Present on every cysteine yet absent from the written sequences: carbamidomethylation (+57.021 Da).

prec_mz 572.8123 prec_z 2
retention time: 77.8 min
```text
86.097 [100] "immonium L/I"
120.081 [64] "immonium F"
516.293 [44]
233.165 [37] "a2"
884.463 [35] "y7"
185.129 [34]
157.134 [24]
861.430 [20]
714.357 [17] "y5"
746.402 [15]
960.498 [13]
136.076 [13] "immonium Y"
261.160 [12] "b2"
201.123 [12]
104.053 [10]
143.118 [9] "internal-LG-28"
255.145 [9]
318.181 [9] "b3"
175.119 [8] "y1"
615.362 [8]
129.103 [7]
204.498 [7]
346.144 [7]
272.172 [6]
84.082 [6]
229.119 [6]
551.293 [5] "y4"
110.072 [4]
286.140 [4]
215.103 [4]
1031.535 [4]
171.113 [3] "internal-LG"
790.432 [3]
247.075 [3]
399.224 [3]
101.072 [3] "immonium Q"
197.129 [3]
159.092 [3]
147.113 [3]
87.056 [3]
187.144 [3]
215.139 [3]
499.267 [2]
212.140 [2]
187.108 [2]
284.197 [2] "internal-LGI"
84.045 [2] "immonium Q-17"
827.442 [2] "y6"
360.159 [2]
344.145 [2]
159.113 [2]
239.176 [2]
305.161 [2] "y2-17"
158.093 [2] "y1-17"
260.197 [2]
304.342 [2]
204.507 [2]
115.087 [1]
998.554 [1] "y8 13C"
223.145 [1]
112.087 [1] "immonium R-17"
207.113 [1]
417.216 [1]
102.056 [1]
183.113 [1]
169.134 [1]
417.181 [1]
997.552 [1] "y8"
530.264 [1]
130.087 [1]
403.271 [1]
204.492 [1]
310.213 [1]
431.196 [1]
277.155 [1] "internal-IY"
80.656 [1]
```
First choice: FLGIYTQFR (prob. 99%)
Calculated mass: 1143.6077 Da; Mass error: +2.1 ppm; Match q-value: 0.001; Neutral mass: 1143.610 Da

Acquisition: Peptides were produced with trypsin as the protease. The experiment used Q Exactive as its mass spectrometer.